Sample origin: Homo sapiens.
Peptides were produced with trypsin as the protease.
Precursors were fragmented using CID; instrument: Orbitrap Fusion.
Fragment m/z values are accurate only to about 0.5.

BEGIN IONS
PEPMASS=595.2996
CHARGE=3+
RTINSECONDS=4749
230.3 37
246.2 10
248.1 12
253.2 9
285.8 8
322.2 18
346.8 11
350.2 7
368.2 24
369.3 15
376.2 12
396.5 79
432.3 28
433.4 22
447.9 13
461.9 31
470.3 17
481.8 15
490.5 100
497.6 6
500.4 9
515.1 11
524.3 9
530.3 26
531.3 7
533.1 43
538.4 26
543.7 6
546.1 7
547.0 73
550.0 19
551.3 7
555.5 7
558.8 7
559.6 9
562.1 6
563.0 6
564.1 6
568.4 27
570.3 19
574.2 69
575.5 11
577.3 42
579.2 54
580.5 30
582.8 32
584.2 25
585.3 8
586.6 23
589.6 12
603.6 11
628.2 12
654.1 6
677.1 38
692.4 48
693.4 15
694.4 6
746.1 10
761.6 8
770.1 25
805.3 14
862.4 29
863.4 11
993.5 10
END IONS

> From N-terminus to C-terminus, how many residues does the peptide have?
The peptide is 13 residues long.

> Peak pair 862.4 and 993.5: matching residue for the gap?
The spacing of 131.1 matches methionine (M), whose residue mass is 131.0.

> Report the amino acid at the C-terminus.
Arginine (R)

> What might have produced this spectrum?
(+229.16)-YHFNMGLLM(+15.99)GEAR (0.99)

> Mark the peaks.
246.2 y2; 346.8 y6++; 396.5 b4++; 432.3 y4; 461.9 b5++; 490.5 b6++; 530.3 b2; 531.3 b2 isotope; 547.0 b7++; 562.1 y5-NH3; 579.2 y5; 589.6 p-H2O+++; 603.6 b8++; 628.2 y11++; 677.1 b9++; 692.4 y6; 693.4 y6 isotope; 770.1 b11++; 805.3 y7 or b12++; 862.4 y8; 863.4 y8 isotope; 993.5 y9